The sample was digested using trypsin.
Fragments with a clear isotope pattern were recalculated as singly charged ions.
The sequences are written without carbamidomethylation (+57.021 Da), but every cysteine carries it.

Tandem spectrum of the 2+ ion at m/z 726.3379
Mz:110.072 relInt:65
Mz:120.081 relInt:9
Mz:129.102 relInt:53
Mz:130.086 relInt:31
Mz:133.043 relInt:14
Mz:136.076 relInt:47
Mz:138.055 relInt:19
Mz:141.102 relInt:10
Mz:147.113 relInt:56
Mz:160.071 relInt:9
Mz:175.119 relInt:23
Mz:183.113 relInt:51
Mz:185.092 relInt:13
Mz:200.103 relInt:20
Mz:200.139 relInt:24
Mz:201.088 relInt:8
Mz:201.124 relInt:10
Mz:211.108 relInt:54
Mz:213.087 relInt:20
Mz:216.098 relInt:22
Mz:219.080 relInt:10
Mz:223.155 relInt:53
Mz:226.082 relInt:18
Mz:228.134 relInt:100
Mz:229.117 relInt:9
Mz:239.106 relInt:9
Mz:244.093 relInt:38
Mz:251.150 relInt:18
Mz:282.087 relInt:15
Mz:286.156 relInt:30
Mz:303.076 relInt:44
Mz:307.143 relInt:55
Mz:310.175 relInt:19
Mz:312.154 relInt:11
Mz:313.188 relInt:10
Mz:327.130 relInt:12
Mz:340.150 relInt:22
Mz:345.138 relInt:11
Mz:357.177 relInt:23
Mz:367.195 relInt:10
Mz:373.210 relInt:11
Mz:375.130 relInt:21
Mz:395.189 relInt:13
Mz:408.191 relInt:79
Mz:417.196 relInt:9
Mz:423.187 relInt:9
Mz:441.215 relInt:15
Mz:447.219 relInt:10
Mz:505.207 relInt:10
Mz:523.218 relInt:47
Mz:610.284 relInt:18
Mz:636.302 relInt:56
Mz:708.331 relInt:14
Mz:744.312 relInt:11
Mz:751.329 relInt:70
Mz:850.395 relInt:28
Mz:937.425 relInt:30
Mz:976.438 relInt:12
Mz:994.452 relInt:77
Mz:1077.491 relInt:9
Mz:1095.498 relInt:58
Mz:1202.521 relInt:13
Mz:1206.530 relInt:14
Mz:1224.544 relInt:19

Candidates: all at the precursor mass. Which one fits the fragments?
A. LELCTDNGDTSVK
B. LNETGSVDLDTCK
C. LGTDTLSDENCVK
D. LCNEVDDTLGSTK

B, that is, LNETGSVDLDTCK. Matches (b and y ions) = 1 for A, 13 for B, 1 for C and 1 for D.

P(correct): 0.99
Matched peaks:
- y_1, 147.113
- y_2, 307.143
- y_3, 408.191
- y_4, 523.218
- y_5, 636.302
- y_6, 751.329
- y_7, 850.395
- y_8, 937.425
- y_9, 994.452
- y_10, 1095.498
- y_11, 1224.544
- b_2, 228.134
- b_3, 357.177
- y_1-H2O, 129.102
- y_1-NH3, 130.086
- y_4-H2O, 505.207
- y_9-H2O, 976.438
- y_10-H2O, 1077.491
- y_11-H2O, 1206.530
- b_2-NH3, 211.108
- b_3-NH3, 340.150
- a_2, 200.139
- int(DL-CO), 201.124
- int(NE-CO), 216.098
- int(NE-H2O), 226.082
- int(DL), 229.117
- int(NE), 244.093
- int(NET-H2O), 327.130
- int(NET), 345.138
- immonium C(cam), 133.043